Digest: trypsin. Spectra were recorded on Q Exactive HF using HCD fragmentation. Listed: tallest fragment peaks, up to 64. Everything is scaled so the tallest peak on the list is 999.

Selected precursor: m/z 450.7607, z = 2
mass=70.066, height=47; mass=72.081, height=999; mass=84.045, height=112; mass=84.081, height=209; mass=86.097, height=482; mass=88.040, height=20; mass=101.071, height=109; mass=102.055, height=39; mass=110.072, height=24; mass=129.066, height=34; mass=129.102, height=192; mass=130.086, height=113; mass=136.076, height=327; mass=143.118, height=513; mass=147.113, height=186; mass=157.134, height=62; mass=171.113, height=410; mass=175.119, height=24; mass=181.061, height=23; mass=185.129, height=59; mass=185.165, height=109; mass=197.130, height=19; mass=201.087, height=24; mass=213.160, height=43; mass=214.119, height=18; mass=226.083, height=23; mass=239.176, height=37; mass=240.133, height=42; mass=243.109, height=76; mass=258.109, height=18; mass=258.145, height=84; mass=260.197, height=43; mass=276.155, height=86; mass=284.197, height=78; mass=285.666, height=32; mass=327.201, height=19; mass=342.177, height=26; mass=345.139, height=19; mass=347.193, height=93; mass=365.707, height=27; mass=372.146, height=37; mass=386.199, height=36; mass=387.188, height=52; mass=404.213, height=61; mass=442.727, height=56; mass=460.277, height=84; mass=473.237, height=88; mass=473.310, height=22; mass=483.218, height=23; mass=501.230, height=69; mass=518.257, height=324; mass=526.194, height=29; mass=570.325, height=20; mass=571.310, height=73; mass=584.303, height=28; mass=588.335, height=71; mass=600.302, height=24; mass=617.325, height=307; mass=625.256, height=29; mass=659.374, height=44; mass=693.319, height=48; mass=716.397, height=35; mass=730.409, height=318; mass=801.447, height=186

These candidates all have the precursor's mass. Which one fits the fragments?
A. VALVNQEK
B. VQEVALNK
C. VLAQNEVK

Select A (VALVNQEK).

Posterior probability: 99%
Annotated peaks:
mz,ion
147.11,y1
276.16,y2
404.21,y3
518.26,y4
617.33,y5
730.41,y6
365.71,y6++
801.45,y7
171.11,b2
284.20,b3
129.10,y1-H2O
130.09,y1-NH3
258.15,y2-H2O
386.20,y3-H2O
387.19,y3-NH3
501.23,y4-NH3
600.30,y5-NH3
143.12,a2
157.13,internal AL-CO
185.13,internal AL
185.17,internal LV-CO
213.16,internal LV
214.12,internal VN
243.11,internal NQ
258.11,internal QE
327.20,internal LVN
342.18,internal VNQ
72.08,imm V
84.05,imm E-H2O
84.08,imm K-NH3
86.10,imm L/I
101.07,imm Q
102.06,imm E